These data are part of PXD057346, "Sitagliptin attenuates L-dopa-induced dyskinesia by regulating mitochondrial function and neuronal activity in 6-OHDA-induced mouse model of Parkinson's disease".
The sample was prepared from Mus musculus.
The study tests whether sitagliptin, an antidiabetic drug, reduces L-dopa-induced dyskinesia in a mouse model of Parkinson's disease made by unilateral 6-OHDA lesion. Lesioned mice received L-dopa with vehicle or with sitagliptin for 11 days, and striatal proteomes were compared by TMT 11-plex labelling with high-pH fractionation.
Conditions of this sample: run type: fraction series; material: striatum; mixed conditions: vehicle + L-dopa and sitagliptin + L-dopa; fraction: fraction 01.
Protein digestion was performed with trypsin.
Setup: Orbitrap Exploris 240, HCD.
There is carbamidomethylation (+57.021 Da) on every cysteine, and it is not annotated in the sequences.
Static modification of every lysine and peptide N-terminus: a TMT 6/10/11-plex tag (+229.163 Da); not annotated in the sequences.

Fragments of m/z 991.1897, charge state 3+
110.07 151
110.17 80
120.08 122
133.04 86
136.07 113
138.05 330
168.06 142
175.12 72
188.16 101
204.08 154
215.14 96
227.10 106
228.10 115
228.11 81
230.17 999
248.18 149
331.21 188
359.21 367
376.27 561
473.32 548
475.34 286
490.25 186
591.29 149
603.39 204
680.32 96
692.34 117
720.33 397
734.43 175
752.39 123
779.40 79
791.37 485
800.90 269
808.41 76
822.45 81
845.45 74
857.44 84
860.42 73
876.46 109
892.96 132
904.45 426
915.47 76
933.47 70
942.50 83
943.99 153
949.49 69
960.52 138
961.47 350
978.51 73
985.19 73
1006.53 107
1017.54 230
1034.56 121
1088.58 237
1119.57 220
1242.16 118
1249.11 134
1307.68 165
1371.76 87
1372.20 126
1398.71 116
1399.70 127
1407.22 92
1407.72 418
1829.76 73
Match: EMTEALGPGTIRDLAVAGPEMQVK [very high, 99%]
Mods: only the fixed ones | Theoretical neutral mass: 2970.5924 Da | Error: -15.2 ppm | Share of listed intensity explained: 61% | Backbone bonds with an ion: 17 of 23 | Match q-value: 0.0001 | Stretches of unproven order: P8-D13, P19-E20
Fragment ions: y(1) at 376.27 | y(2) at 475.34 | y(3) at 603.39 | y(4) at 734.43 | y(6) at 960.52 | y(7) at 1017.54 | y(8) at 1088.58 | y(11) at 1371.76 | y(18)++ at 1034.56 | b(1) at 359.21 | b(2) at 490.25 | b(3) at 591.29 | b(4) at 720.33 | b(5) at 791.37 | b(6) at 904.45 | b(7) at 961.47 | b(13)++ at 800.90 | b(14)++ at 857.44 | b(15)++ at 892.96 | b(16)++ at 942.50 | b(18)++ at 1006.53 | b(20)++ at 1119.57 | b(22)++ at 1249.11 | a(1) at 331.21 | a(4) at 692.34 | a(6) at 876.46 | parent-H2O+++ at 985.19 | TI internal at 215.14 | PE internal at 227.10 | tag ion at 230.17